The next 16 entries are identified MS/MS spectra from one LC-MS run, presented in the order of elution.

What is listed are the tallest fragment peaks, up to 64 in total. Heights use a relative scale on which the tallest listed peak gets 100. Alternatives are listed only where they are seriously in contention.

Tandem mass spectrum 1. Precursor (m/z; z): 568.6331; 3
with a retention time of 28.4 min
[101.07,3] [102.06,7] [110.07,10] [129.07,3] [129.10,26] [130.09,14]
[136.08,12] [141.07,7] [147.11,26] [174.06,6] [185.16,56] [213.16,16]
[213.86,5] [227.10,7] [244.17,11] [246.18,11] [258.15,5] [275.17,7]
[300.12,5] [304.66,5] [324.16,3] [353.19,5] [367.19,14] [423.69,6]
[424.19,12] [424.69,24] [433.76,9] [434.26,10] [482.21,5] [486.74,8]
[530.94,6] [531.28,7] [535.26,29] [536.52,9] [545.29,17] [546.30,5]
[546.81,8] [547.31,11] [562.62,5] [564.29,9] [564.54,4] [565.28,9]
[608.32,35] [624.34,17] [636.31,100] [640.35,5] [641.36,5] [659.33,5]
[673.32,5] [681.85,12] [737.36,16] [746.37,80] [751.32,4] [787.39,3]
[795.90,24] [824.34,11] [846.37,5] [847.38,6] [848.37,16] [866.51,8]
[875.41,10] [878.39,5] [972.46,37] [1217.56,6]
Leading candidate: LVEDLKTRESEEQK, 90%
Intensity explained: 37%; Taxon: Mus musculus
What each peak is: 746.37 = y12^2; 185.16 = a2; 129.10 = y1-18; 147.11 = y1; 795.90 = y13^2; 624.34 = y10^2; 737.36 = y12-18^2; 213.16 = b2; 130.09 = y1-17; 681.85 = y11^2; 531.28 = y13^3 M+1; 275.17 = y2; 102.06 = E immonium; 530.94 = y13^3; 258.15 = y2-17; 101.07 = Q immonium; 787.39 = y13-17^2

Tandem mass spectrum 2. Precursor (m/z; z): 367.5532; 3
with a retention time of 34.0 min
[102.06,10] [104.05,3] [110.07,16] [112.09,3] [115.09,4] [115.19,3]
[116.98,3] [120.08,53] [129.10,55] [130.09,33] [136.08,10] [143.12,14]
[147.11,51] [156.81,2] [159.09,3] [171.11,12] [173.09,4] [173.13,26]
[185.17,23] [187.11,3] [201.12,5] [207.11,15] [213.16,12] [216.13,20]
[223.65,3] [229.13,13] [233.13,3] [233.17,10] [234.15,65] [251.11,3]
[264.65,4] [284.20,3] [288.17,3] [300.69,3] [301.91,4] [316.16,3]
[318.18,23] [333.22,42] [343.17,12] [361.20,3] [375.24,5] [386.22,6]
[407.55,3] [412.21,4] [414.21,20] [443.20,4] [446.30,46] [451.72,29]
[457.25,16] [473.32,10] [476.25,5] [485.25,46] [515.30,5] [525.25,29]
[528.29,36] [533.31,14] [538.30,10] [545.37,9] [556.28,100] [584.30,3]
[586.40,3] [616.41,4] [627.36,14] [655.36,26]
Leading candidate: ARDAAAVLVSK, 99%
Intensity explained: 66%; Taxon: Mus musculus
What each peak is: 556.28 = b6; 234.15 = y2; 129.10 = y1-18; 147.11 = y1; 485.25 = b5; 446.30 = y4; 333.22 = y3; 528.29 = a6; 130.09 = y1-17; 655.36 = b7; 185.17 = VL-28 internal; 414.21 = b4; 216.13 = y2-18; 457.25 = a5; 627.36 = a7; 143.12 = AV-28 internal; 343.17 = b3; 213.16 = VL internal; 171.11 = AV internal; 545.37 = y5; 386.22 = a4; 515.30 = y10^2; 616.41 = y6; 223.65 = y4^2; 112.09 = R-17 immonium; 187.11 = VS internal; 284.20 = AVL internal

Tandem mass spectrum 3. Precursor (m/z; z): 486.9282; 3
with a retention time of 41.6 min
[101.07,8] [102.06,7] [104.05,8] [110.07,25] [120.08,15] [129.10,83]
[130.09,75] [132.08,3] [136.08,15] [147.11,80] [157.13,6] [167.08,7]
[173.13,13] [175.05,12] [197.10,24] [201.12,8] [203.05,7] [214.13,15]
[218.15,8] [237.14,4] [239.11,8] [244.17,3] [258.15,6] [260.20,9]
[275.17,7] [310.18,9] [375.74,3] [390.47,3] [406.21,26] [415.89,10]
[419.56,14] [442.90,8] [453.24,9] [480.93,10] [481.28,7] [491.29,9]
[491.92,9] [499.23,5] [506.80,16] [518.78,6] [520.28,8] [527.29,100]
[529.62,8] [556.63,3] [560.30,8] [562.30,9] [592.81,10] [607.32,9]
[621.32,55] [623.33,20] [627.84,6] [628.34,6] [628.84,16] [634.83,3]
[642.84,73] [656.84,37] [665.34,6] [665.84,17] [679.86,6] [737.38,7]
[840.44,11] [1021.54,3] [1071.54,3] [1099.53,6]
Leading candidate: GRPGIIRGMDMGAK, 90%
Intensity explained: 57%; Taxon: Mus musculus
What each peak is: 527.29 = b10^2; 129.10 = y1-18; 147.11 = y1; 130.09 = y1-17; 621.32 = b12^2; 656.84 = b13^2; 406.21 = y4; 197.10 = b2-17; 623.33 = y12^2; 214.13 = b2; 480.93 = prec-18^3; 415.89 = y12^3; 592.81 = b11^2; 201.12 = y2-17; 104.05 = M immonium; 218.15 = y2; 275.17 = y3; 258.15 = y3-17; 518.78 = b10-17^2; 375.74 = b7^2

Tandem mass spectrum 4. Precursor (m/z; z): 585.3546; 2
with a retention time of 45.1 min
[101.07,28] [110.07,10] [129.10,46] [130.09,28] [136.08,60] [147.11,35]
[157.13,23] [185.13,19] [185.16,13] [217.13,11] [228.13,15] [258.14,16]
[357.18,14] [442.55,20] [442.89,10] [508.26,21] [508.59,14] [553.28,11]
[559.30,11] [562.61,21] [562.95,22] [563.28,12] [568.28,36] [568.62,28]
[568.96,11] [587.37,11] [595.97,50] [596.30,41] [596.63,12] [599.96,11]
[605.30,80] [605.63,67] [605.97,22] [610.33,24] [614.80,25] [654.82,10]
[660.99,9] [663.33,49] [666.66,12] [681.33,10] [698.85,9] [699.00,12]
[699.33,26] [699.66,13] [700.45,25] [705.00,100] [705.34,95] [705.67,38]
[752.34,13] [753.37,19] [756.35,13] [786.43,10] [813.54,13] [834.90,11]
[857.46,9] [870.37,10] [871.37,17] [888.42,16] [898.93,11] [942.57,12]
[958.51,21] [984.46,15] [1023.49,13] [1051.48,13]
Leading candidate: LNEILQVRGK, 90%
Intensity explained: 15%; Taxon: Mus musculus
What each peak is: 129.10 = y1-18; 147.11 = y1; 130.09 = y1-17; 101.07 = Q immonium; 700.45 = y6; 228.13 = b2; 357.18 = b3; 813.54 = y7; 942.57 = y8; 587.37 = y5

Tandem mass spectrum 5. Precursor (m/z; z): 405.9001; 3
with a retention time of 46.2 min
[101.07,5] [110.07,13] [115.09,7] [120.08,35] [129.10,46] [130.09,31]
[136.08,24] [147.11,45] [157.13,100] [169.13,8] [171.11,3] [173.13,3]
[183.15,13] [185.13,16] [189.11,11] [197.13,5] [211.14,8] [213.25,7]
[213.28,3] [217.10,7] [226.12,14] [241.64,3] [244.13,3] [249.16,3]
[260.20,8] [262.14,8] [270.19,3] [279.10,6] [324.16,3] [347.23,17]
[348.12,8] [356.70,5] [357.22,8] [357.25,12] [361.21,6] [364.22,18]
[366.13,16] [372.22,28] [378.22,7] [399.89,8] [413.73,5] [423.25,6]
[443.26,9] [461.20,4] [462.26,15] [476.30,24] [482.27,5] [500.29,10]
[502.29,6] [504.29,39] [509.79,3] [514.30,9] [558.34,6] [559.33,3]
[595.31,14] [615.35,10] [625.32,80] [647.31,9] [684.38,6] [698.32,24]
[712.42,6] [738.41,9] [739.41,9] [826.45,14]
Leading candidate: RISFPTAAPQK, 99%
Intensity explained: 40%; Taxon: Mus musculus
What each peak is: 129.10 = y1-18; 147.11 = y1; 504.29 = b4; 120.08 = F immonium; 130.09 = y1-17; 372.22 = y3; 476.30 = a4; 462.26 = b9-18^2; 226.12 = TAA-18 internal; 826.45 = b8-18; 615.35 = y6; 514.30 = y5; 443.26 = y4; 399.89 = prec-18^3; 378.22 = b7-18^2; 684.38 = b6-18; 356.70 = y7^2; 413.73 = b8-18^2; 101.07 = Q immonium; 244.13 = TAA internal; 270.19 = b2

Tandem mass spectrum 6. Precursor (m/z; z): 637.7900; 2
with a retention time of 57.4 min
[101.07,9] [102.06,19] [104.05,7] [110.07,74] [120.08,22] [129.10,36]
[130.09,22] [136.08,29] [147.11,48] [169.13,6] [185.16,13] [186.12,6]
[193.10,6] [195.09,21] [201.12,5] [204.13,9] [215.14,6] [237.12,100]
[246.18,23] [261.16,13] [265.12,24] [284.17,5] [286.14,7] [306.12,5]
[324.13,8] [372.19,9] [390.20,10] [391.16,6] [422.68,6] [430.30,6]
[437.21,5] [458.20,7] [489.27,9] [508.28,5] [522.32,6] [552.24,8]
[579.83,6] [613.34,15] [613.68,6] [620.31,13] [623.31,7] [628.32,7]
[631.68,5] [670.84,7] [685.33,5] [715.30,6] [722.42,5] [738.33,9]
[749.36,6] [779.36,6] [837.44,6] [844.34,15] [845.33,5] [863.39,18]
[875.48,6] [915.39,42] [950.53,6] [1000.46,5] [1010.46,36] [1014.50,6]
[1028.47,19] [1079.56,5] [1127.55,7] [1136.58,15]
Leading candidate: TYFNEMVENK, 99%
Intensity explained: 47%; Taxon: Mus musculus
What each peak is: 237.12 = a2; 147.11 = y1; 129.10 = y1-18; 1010.46 = y8; 136.08 = Y immonium; 265.12 = b2; 130.09 = y1-17; 120.08 = F immonium; 102.06 = E immonium; 863.39 = y7; 620.31 = y5; 261.16 = y2; 390.20 = y3; 372.19 = y3-18; 489.27 = y4; 104.05 = M immonium; 749.36 = y6
Probable second peptide in the scan: HGEIDYEAIVK, 2+, precursor 637.33. Ions: 195.09 = b2; 246.18 = y2; 324.13 = b3; 430.30 = y4; 437.21 = b4; 552.24 = b5; 715.30 = b6; 837.44 = y7; 844.34 = b7; 915.39 = b8; 950.53 = y8; 1028.47 = b9; 1079.56 = y9; 1136.58 = y10

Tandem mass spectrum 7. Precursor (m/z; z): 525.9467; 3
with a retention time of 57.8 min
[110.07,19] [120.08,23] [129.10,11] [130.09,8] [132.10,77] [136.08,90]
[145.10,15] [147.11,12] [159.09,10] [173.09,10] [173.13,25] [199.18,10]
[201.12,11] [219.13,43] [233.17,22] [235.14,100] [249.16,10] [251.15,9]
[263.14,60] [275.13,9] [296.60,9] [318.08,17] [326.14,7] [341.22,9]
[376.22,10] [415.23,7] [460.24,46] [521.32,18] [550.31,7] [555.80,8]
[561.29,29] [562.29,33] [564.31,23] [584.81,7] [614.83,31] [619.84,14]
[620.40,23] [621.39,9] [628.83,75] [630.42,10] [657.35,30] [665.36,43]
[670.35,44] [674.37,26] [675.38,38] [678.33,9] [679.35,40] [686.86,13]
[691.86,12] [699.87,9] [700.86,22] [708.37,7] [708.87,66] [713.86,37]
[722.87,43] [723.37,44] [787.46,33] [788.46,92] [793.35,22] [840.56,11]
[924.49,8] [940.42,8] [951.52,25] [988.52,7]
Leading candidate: TAGRQSARLWETSI, 90%
Intensity explained: 31%; Taxon: Mus musculus
What each peak is: 132.10 = y1; 628.83 = b11^2; 670.35 = b12-18^2; 723.37 = b13^2 M+1; 722.87 = b13^2; 219.13 = y2; 665.36 = y11-17^2; 679.35 = b12^2; 713.86 = b13-18^2; 564.31 = b10^2; 145.10 = a2; 201.12 = y2-18; 173.09 = b2; 159.09 = W immonium

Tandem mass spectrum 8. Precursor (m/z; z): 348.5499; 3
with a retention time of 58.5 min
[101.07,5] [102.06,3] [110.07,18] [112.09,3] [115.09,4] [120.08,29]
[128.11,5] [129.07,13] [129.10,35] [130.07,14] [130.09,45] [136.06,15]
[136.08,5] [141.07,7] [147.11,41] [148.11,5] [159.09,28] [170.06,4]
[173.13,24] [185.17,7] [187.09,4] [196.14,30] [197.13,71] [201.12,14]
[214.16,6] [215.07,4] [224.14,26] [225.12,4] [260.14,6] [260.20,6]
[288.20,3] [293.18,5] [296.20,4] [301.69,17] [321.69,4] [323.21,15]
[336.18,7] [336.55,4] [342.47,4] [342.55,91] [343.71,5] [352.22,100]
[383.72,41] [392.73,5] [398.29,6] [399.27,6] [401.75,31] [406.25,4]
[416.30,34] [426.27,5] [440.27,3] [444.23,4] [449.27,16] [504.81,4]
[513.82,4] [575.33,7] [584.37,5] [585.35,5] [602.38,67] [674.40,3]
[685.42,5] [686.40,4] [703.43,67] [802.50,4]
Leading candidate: QLVTWRLK, 99%
Intensity explained: 72%; Taxon: Mus musculus
What each peak is: 352.22 = y5^2; 342.55 = prec-18^3; 602.38 = y4; 703.43 = y5; 130.09 = y1-17; 147.11 = y1; 383.72 = b6-18^2; 129.10 = y1-18; 416.30 = y3; 401.75 = y6^2; 159.09 = W immonium; 224.14 = b2-18; 173.13 = VT-28 internal; 301.69 = y4^2; 449.27 = b7^2; 323.21 = b3-18; 201.12 = VT internal; 398.29 = y3-18; 399.27 = y3-17; 214.16 = a2; 260.20 = y2; 101.07 = a1; 293.18 = y4-17^2; 585.35 = y4-17; 685.42 = y5-18; 392.73 = b6^2; 584.37 = y4-18; 686.40 = y5-17; 802.50 = y6; 225.12 = b2-17; 444.23 = TWR internal; 112.09 = R-17 immonium; 440.27 = b7-18^2

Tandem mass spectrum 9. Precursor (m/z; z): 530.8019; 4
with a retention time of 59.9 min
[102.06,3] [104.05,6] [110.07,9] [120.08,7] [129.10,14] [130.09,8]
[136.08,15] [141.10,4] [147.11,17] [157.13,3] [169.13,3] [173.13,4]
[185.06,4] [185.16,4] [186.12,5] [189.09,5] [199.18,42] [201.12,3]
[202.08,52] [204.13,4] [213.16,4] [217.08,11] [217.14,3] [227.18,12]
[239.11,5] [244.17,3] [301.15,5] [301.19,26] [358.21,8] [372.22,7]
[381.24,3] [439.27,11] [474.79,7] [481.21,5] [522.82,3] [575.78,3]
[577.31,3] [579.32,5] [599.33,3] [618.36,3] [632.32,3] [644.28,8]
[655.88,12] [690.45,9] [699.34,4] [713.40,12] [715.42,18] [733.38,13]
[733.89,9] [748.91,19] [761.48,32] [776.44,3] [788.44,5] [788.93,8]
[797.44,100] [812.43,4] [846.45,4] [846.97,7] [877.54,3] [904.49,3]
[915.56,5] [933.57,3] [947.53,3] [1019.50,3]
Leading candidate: IISNVPADSLIRTERPPNK, 90%
Intensity explained: 43%; Taxon: Mus musculus
What each peak is: 797.44 = y14^2; 199.18 = a2; 748.91 = y13^2; 147.11 = y1; 129.10 = y1-18; 227.18 = b2; 713.40 = y12^2; 655.88 = y11^2; 788.93 = y14-17^2; 130.09 = y1-17; 358.21 = y3; 846.97 = y15^2; 301.15 = SNV internal; 788.44 = y14-18^2; 102.06 = E immonium

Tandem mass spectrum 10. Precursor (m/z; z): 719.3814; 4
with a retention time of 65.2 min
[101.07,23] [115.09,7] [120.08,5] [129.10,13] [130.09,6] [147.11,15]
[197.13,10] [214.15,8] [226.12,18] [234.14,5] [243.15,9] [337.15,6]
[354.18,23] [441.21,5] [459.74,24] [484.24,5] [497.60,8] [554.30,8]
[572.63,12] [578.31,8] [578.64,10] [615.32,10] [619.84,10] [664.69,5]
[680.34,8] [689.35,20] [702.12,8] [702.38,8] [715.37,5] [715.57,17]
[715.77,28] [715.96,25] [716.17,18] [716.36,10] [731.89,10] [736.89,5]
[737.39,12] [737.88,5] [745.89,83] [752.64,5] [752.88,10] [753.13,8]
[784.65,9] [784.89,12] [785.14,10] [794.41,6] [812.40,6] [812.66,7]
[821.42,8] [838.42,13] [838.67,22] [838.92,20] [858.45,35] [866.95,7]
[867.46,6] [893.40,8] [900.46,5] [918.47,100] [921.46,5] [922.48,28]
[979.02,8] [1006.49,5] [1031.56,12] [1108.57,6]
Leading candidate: KPEEPRFSHPTALPQQLPSQQLMSK, 99%
Intensity explained: 58%; Taxon: Mus musculus
What each peak is: 918.47 = y8; 745.89 = b13^2; 858.45 = b15^2; 922.48 = b16^2; 459.74 = y8^2; 354.18 = PQQ internal; 101.07 = Q immonium; 689.35 = b12^2; 226.12 = PQ internal; 147.11 = y1; 129.10 = y1-18; 572.63 = b15^3; 1031.56 = y9; 737.39 = b6; 615.32 = b16^3; 821.42 = y7; 979.02 = b17^2; 554.30 = PSQQL internal; 497.60 = b13^3; 680.34 = b12-18^2; 130.09 = y1-17; 794.41 = b14^2; 120.08 = F immonium; 234.14 = y2; 900.46 = y8-18; 484.24 = b4; 736.89 = b13-18^2; 441.21 = PSQQ internal

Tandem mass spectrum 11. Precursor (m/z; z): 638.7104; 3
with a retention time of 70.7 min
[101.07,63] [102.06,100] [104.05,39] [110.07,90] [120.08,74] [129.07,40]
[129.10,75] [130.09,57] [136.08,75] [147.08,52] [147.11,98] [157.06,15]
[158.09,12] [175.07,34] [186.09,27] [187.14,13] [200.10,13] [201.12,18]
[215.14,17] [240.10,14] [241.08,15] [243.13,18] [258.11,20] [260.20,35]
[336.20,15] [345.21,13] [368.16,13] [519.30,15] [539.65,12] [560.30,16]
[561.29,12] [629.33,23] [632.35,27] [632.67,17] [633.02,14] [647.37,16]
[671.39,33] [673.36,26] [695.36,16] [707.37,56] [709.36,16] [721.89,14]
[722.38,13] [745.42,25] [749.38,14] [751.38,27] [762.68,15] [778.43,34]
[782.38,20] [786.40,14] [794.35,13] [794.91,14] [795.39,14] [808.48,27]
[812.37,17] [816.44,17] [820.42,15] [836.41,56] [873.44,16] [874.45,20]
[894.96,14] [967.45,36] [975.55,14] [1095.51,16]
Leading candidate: NAIHNHIRLFEPLVIK, 90%
Intensity explained: 37%; Taxon: Mus musculus
What each peak is: 102.06 = E immonium; 147.11 = y1; 110.07 = H immonium; 129.10 = y1-18; 120.08 = F immonium; 130.09 = y1-17; 260.20 = y2; 778.43 = b13^2; 808.48 = y13^2; 186.09 = b2; 673.36 = b11^2; 721.89 = b12^2; 158.09 = a2

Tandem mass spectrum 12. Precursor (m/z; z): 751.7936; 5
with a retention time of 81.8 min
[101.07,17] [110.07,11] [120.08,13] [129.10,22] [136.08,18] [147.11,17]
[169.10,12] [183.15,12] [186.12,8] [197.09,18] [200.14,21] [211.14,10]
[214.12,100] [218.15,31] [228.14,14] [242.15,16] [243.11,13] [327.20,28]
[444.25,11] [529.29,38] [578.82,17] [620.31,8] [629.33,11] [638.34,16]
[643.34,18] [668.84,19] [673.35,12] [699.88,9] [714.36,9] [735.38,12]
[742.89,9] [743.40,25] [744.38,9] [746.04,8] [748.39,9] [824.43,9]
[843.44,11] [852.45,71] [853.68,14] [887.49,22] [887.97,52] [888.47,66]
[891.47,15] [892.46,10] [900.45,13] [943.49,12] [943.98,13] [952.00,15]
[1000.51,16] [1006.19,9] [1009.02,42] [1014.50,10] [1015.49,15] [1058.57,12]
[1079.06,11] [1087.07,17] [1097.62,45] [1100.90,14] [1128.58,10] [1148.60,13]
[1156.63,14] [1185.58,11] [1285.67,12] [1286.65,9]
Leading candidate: VNLQGDIVDRGSTNLGVNQAGFTLHSAVYAARPDAK, 90%
Intensity explained: 64%; Taxon: Mus musculus
What each peak is: 214.12 = b2; 852.45 = y16^2; 888.47 = y17^2 M+1; 887.97 = y17^2; 1009.02 = y19^2; 218.15 = y2; 327.20 = b3; 129.10 = y1-18; 200.14 = y2-18; 136.08 = Y immonium; 643.34 = y12^2; 197.09 = b2-17; 147.11 = y1; 1087.07 = y21^2; 101.07 = Q immonium; 1000.51 = y19-17^2; 242.15 = LQ internal; 952.00 = y18^2; 891.47 = y8; 1100.90 = y32^3; 228.14 = NL internal; 120.08 = F immonium; 243.11 = NQ internal; 1148.60 = y11; 943.49 = y18-17^2; 735.38 = b14^2; 1285.67 = y12; 1058.57 = y20^2; 110.07 = H immonium; 843.44 = y16-18^2; 1128.58 = b22^2; 748.39 = prec-17^5; 699.88 = y13^2; 186.12 = a2

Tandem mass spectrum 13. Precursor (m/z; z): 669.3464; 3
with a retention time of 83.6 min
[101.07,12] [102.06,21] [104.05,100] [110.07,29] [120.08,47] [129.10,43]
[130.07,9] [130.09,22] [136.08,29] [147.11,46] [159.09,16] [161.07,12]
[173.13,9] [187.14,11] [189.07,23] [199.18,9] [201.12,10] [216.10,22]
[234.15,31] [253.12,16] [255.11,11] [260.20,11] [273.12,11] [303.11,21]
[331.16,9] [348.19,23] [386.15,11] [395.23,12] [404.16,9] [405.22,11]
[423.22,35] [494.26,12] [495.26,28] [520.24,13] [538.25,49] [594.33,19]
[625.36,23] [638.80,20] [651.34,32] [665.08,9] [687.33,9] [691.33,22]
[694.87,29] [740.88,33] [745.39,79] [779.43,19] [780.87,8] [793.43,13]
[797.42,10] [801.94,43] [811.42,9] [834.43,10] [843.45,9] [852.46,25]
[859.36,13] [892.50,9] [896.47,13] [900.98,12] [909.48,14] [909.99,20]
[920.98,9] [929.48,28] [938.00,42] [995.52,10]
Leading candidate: MGNTLTSQYRFIVFNSK, 99%
Intensity explained: 61%; Taxon: Mus musculus
What each peak is: 104.05 = M immonium; 745.39 = y12^2; 120.08 = F immonium; 147.11 = y1; 129.10 = y1-18; 801.94 = y13^2; 938.00 = y16^2; 234.15 = y2; 136.08 = Y immonium; 694.87 = y11^2; 929.48 = y16-17^2; 495.26 = y4; 852.46 = y14^2; 348.19 = y3; 189.07 = b2; 130.09 = y1-17; 216.10 = NT internal; 303.11 = b3; 909.99 = y15^2 M+1; 594.33 = y5; 909.48 = y15^2; 793.43 = y13-17^2; 161.07 = a2; 900.98 = y15-17^2; 101.07 = Q immonium; 255.11 = GNT-18 internal; 386.15 = b4-18; 273.12 = GNT internal; 843.45 = y14-18^2; 331.16 = y3-17; 404.16 = b4

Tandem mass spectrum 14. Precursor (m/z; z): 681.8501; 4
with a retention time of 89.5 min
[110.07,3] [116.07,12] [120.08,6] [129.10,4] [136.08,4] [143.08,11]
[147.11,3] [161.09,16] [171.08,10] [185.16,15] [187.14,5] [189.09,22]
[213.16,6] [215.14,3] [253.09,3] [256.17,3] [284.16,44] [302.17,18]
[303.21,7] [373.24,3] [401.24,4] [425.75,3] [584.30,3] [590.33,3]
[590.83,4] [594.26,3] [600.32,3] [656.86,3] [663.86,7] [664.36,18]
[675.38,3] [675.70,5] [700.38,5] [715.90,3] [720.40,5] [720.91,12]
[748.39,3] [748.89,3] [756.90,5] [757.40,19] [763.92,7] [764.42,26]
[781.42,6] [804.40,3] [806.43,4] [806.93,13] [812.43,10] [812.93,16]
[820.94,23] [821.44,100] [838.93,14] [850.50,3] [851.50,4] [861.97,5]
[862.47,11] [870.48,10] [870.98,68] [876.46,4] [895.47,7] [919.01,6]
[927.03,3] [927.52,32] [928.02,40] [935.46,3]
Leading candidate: EHQQALDILDMEEPINRRLFEK, 90%
Intensity explained: 7%; Taxon: Mus musculus
What each peak is: 838.93 = y13^2; 895.47 = y14^2; 781.42 = y12^2; 120.08 = F immonium; 129.10 = y1-18; 147.11 = y1; 594.26 = b5; 935.46 = b8; 715.90 = y11^2; 110.07 = H immonium; 675.38 = y5-17

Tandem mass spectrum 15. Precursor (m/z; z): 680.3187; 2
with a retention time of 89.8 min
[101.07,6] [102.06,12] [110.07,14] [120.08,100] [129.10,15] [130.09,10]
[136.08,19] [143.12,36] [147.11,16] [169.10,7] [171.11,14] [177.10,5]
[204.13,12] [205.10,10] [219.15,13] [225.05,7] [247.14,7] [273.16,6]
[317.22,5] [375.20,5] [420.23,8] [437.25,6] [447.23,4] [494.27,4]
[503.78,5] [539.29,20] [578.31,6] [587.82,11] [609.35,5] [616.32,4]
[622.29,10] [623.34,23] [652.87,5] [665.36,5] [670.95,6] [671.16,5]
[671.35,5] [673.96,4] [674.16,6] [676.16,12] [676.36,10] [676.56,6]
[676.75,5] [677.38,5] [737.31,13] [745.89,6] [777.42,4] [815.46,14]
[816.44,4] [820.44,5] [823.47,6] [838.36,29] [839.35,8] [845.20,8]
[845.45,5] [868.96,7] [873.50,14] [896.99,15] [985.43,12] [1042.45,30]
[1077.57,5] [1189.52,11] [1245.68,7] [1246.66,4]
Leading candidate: GIFGFTDSDCIGK, 99%
Intensity explained: 48%; Taxon: Mus musculus
What each peak is: 120.08 = F immonium; 143.12 = a2; 1042.45 = y10; 838.36 = y8; 147.11 = y1; 129.10 = y1-18; 171.11 = b2; 737.31 = y7; 985.43 = y9; 204.13 = y2; 1189.52 = y11; 622.29 = y6; 205.10 = FG internal; 130.09 = y1-17; 420.23 = y4; 317.22 = y3; 177.10 = FG-28 internal; 375.20 = b4

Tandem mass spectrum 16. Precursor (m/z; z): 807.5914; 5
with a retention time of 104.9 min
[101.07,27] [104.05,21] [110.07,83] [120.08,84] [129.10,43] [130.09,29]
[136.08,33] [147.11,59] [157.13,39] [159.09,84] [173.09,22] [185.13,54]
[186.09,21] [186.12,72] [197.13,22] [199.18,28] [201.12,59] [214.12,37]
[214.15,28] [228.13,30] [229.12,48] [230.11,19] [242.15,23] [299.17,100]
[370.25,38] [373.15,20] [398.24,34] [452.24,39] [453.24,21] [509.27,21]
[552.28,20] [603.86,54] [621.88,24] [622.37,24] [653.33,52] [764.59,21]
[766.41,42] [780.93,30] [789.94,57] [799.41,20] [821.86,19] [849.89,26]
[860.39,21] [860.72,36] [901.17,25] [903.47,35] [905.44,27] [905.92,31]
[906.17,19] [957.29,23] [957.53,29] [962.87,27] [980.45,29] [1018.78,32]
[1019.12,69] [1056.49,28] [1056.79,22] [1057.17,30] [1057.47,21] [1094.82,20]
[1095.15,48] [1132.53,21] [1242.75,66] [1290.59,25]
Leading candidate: LANVQLLDIDGGFVHSDGAISCHDMFDFLHLTGGGYAK, 90%
Intensity explained: 65%; Taxon: Mus musculus
What each peak is: 299.17 = b3; 120.08 = F immonium; 110.07 = H immonium; 186.12 = NV-28 internal; 1019.12 = y29^3 M+1; 201.12 = y2-17; 147.11 = y1; 185.13 = b2; 653.33 = y7; 1095.15 = y31^3 M+1; 229.12 = LD internal; 129.10 = y1-18; 766.41 = y8; 157.13 = a2; 452.24 = y9^2; 370.25 = a4; 214.12 = NV internal; 860.72 = y24^3 M+1; 903.47 = y9; 398.24 = b4; 136.08 = Y immonium; 1018.78 = y29^3; 228.13 = VQ internal; 130.09 = y1-17; 980.45 = y28^3; 1056.49 = y19^2; 214.15 = QL-28 internal; 101.07 = Q immonium; 622.37 = b6-17; 242.15 = QL internal; 186.09 = AN internal; 509.27 = b5-17; 860.39 = y24^3; 1132.53 = y32^3; 104.05 = M immonium; 552.28 = y6; 1094.82 = y31^3

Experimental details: Species: Mus musculus. Digestion was done with trypsin. Spectra were acquired by HCD fragmentation; the instrument was Q Exactive HF.